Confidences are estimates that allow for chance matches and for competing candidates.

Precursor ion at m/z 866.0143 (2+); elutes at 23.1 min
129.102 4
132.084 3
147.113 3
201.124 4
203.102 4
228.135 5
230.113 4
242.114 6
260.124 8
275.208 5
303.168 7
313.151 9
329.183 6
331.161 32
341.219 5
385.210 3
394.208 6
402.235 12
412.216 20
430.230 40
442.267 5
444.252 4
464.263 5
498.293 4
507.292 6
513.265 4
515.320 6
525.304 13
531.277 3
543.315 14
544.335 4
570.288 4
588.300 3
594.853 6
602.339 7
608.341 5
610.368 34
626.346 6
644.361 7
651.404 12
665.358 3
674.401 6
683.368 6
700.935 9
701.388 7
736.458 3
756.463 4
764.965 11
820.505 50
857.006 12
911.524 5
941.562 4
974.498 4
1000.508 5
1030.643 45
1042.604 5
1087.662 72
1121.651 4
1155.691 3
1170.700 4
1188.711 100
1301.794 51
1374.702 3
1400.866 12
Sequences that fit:
1) TTGAVITGPIPLPTHKK	99%
PTMs: none
Chemical formula: C79H135N21O22
Calculated mass: 1730.0091 Da
Mass error: +2.9 ppm
Cleavages seen: 11 of 16
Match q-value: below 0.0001
Protein match: Small ribosomal subunit protein uS10 (rpsJ, F0REZ1)
Residues: 30-46
Observed mass: 1730.014 Da
Order not fixed by the main ion series: P9-I10, P11-L12, P13-H15
Assigned peaks: 1188.71 = y11+ | 1087.66 = y10+ | 1301.79 = y12+ | 820.51 = y7+ | 1030.64 = y9+ | 430.23 = b5+ | 610.37 = y5+ | 331.16 = b4+ | 412.22 = b5-H2O+ | 543.32 = b6+ | 525.30 = b6-H2O+ | 402.24 = a5+ | 651.40 = y12++ | 1400.87 = y13+ | 857.01 = precursor-H2O++ | 764.97 = y15++ | 313.15 = b4-H2O+ | 700.94 = y13++ | 260.12 = b3+ | 644.36 = b7+ | 303.17 = a4+ | 701.39 = b8+ | 329.18 = internal TGAV | 683.37 = b8-H2O+ | 242.11 = b3-H2O+ | 515.32 = a6+ | 674.40 = internal PLPTHK | 626.35 = b7-H2O+ | 594.85 = y11++ | 228.14 = internal GAV | 341.22 = internal GAVI | 911.52 = b10+ | 275.21 = y2+ | 464.26 = internal PTHK | 203.10 = b2+ | 230.11 = internal TGA | 1121.65 = b12+ | 129.10 = y1-H2O+ | 544.34 = y10++ | 1170.70 = y11-H2O+ | 736.46 = y14++ | 147.11 = y1+

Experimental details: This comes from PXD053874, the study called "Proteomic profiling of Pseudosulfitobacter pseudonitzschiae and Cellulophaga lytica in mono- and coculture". The study covers Cellulophaga lytica and Pseudosulfitobacter pseudonitzschiae. Sample conditions: material: cells from agar colonies; medium: RMAR agar (1.2% agar). Proteins were subjected to digestion with trypsin. Tandem mass spectra were obtained on Orbitrap Exploris 480 by means of HCD fragmentation.